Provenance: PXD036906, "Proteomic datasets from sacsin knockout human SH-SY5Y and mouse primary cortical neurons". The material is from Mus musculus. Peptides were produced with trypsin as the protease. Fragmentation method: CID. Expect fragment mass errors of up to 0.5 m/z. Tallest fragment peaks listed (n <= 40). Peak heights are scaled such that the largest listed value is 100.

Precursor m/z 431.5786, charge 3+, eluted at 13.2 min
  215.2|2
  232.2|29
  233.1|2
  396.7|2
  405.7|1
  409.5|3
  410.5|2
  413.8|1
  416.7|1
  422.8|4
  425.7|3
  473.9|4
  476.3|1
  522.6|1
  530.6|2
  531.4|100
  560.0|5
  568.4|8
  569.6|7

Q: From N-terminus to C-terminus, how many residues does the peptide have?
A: A total of 7 residues.

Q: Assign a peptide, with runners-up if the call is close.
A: (+229.16)-TK(+229.16)EEDGR, 95%

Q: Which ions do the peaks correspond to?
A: 531.4 is b5^2; 232.2 is y2; 560.0 is b6^2; 473.9 is b4^2; 409.5 is b3^2; 425.7 is parent-18^3